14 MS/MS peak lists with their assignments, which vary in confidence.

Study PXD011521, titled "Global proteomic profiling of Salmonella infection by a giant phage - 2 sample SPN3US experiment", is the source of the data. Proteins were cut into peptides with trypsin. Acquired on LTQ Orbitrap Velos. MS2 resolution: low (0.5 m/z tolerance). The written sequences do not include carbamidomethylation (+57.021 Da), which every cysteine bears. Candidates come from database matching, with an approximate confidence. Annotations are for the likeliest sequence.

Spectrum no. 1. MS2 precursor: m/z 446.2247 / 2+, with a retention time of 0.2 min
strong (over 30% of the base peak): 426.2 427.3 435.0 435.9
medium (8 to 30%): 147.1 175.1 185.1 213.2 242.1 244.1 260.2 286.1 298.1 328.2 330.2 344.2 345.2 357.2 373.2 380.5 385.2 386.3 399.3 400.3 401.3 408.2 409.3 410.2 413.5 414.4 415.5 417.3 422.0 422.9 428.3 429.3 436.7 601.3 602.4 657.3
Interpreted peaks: -
ID: unidentified

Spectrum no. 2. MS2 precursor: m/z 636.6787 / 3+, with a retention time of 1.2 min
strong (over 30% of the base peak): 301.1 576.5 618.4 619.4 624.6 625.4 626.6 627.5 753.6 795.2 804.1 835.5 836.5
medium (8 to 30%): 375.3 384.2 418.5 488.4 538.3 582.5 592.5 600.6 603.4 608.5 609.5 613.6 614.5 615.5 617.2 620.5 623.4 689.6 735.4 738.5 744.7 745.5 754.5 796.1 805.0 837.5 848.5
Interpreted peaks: -
ID: no peptide assigned

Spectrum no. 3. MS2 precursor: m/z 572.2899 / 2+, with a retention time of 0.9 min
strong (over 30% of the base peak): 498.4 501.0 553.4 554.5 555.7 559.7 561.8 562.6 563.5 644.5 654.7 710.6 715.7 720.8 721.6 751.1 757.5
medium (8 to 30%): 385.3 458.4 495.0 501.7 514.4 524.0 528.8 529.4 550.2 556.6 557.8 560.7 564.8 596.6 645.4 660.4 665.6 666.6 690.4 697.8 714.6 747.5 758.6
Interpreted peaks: y7+ 757.5; b4+ 458.4; b6+ +EG 644.5; b6+ iso1 645.4; y7+ iso1 758.6
ID: SWLAEGLDPR (0.40) / another sequence or form (0.60)

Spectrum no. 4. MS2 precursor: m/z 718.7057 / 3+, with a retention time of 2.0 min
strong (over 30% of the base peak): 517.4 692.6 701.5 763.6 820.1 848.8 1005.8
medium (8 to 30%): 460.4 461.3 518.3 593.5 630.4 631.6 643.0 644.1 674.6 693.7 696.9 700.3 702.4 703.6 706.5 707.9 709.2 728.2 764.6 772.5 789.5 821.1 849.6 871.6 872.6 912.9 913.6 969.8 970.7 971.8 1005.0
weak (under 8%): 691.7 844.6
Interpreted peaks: -
ID: no confident match

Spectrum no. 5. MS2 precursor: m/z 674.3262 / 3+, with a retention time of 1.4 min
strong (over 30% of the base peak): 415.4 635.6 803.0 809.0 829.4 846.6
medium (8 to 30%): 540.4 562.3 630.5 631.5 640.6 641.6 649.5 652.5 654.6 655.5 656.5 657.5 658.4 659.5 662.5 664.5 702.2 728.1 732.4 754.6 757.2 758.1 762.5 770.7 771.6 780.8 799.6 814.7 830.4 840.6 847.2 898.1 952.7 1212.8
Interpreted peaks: -
ID: not identified

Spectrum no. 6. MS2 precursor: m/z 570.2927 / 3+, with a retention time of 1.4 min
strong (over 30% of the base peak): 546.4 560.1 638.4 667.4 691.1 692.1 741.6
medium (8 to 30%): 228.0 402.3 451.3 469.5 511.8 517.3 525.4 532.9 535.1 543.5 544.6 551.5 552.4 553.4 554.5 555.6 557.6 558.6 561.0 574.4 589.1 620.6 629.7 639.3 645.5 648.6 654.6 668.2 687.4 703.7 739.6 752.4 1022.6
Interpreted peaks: -
ID: not identified

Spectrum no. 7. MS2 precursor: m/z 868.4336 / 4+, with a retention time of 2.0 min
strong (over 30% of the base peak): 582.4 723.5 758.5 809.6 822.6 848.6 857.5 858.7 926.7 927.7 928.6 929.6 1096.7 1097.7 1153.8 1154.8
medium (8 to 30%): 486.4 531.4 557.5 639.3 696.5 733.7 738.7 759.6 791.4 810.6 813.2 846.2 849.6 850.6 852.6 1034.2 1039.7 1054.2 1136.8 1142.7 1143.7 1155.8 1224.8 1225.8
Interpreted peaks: y7+ 723.5; y8+ +V 822.6; y16++ 813.2; y17++ +A 848.6; y20++ +EEL 1034.2; y26+++ 926.7; y30+++ 1054.2; b24+++ 846.2
ID: LPTPLGDFLM(ox)VGFEELATGHDHAALVFGDISGK (0.90)
Modified residues: oxidation on M10; Calculated mass: 3469.7228 Da; Cleavages seen: 8 of 32

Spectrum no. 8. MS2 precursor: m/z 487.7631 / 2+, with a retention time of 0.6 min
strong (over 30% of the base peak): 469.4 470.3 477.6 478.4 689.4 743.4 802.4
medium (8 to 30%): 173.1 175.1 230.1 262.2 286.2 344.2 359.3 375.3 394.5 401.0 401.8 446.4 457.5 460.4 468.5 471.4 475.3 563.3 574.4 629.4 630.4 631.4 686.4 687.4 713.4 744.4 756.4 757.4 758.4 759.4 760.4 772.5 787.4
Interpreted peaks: y1+ +R 175.1; y2+ +S 262.2; y3+ +L 375.3; y4+ +A 446.4; y5+ +Q 574.4; y6+ +D 689.4; y7+ +I 802.4; y7++ 401.8; b2+ +TA 173.1; b3+ +I 286.2; b7+ 713.4; a8+ 772.5
ID: TAIDQALSR (0.99)
Modified residues: none; Calculated mass: 973.5193 Da; Cleavages seen: 7 of 8

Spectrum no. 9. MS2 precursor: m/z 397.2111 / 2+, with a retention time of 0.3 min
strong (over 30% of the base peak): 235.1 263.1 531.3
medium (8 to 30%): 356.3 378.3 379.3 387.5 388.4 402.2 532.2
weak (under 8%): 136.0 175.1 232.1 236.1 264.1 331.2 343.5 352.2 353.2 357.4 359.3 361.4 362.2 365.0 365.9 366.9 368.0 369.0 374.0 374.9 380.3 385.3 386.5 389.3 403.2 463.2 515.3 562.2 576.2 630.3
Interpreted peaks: y1+ +R 175.1; y2+ +G 232.1; y3+ +V 331.2; y4+ +A 402.2; y5+ +E 531.3; y6+ +V 630.3; b2+ +YV 263.1; b4+ +EA 463.2; b5+ +V 562.2; y4-NH3+ 385.3; a2+ 235.1; y4+ iso1 403.2; y5+ iso1 532.2
ID: YVEAVGR (0.98)
Modified residues: none; Calculated mass: 792.4130 Da; Cleavages seen: 6 of 6

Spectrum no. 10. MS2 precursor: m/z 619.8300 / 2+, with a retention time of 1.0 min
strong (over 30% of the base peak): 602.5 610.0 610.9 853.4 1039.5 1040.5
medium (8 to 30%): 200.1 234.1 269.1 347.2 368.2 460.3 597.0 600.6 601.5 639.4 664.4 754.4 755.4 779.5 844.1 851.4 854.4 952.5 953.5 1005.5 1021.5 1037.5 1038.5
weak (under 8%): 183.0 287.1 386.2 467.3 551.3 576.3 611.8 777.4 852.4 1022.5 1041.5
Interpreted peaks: -
ID: no confident match

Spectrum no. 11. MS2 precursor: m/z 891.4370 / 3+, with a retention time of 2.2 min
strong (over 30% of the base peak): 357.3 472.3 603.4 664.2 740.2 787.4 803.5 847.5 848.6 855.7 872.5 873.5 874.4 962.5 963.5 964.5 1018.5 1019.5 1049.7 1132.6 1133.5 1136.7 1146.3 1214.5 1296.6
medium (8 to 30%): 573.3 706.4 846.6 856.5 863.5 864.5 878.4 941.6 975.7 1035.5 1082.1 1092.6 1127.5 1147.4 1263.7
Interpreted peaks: -
ID: none found

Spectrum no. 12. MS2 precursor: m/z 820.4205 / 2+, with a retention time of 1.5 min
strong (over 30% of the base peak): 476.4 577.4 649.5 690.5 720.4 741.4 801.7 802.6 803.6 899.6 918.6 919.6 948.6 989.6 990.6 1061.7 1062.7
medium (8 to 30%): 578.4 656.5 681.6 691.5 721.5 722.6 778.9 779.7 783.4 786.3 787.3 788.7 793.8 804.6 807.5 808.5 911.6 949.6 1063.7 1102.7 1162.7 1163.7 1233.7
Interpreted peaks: y4+ 476.4; y5+ +T 577.4; y6+ +I 690.5; y7+ +L 803.6; y8+ +D 918.6; y9+ +A 989.6; y10+ +L 1102.7; b9+ 1063.7; b11-H2O+ 1233.7; y5+ iso1 578.4; y6+ iso1 691.5; y7+ iso1 804.6; y8+ iso1 919.6; y9+ iso1 990.6
ID: VYQM(ox)LADLITSDVR (0.95)
Modified residues: oxidation on M4; Calculated mass: 1638.8287 Da; Cleavages seen: 7 of 13

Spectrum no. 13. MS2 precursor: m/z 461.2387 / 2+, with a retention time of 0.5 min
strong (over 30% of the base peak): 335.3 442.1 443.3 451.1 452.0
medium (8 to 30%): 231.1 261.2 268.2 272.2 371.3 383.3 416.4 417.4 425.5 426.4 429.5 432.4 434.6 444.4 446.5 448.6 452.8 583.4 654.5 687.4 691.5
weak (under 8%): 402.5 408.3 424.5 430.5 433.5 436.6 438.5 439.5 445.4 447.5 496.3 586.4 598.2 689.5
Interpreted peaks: -
ID: unidentified

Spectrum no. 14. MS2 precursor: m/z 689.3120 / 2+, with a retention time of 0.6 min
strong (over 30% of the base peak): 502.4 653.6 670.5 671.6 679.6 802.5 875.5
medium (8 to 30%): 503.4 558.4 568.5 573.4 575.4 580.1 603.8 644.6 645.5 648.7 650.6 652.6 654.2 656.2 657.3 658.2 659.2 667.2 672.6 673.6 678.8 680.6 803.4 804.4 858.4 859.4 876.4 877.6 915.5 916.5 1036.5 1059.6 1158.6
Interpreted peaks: -
ID: unassigned